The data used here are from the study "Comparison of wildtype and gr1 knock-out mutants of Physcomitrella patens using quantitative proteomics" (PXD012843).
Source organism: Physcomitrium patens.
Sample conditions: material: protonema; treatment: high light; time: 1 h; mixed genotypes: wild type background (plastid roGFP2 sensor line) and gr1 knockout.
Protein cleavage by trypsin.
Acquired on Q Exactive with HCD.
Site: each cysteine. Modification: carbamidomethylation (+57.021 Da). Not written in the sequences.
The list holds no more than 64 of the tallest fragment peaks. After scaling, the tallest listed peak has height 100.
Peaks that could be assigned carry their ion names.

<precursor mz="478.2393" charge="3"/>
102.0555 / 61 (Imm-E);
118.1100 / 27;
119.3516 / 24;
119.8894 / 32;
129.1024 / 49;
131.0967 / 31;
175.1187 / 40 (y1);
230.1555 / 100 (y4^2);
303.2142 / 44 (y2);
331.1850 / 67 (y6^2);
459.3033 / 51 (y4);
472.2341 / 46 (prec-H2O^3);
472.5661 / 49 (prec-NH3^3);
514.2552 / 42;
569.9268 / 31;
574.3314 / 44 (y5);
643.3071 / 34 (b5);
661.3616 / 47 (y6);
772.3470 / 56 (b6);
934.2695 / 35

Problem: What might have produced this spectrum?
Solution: IRDEEESDGVKR - 99%

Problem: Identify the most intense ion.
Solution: The ion y4^2 accounts for m/z 230.1555: the last 4 residues (GVKR), charge 2+.

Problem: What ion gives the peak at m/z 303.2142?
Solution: At m/z 303.2142: y2, corresponding to the last 2 residues (KR), charge 1+.

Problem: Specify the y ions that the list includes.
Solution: y1, y2, y4, y5 and y6.